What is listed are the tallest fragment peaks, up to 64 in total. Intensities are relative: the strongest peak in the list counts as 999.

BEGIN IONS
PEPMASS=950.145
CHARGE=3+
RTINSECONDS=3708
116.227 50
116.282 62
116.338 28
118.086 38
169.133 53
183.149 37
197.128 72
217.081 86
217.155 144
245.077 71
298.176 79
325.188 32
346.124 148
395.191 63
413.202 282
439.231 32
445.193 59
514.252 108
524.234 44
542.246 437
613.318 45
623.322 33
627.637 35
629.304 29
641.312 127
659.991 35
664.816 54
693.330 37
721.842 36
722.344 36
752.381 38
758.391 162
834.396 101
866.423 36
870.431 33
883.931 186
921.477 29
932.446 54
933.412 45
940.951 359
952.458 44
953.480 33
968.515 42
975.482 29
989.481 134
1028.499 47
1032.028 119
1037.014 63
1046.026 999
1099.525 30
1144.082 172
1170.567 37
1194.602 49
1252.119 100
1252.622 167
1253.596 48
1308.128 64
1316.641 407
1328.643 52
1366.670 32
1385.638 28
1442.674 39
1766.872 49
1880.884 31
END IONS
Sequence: KKPSEAEEEAASAGGPQVNPIPVTDEVV, probability 99%
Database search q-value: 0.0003
Peak assignments: y1 at 118.086, internal PV-CO at 169.133, internal PV at 197.128, internal SE at 217.081, y2 at 217.155, internal DE at 245.077, internal PVT at 298.176, internal PQV at 325.188, internal TDE at 346.124, internal PVTD at 413.202, internal PQVN at 439.231, internal VTDE at 445.193, internal PVTDE at 542.246, b12^2 at 629.304, internal PVTDEV at 641.312, b13^2 at 664.816, b14^2 at 693.330, b15^2 at 721.842, b15^2+i at 722.344, y7 at 758.391, b17^2 at 834.396, b18^2 at 883.931, b19-NH3^2 at 932.446, b19^2 at 940.951, b20^2 at 989.481, b9 at 1028.499, b21-H2O^2 at 1037.014, b21^2 at 1046.026, b10 at 1099.525, b23^2 at 1144.082, b11 at 1170.567, b24^2 at 1194.602, b25^2 at 1252.119, b25^2+i at 1252.622, b26-NH3^2 at 1308.128, b26^2 at 1316.641, b13 at 1328.643, b14 at 1385.638, b15 at 1442.674, b18 at 1766.872, b19 at 1880.884

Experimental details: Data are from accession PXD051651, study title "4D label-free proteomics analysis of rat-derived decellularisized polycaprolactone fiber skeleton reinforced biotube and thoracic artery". The biological material was derived from Rattus norvegicus. Experimental condition: material: decellularized polycaprolactone fiber reinforced biotube. Digestion was done with trypsin. Acquired on Orbitrap Fusion with HCD.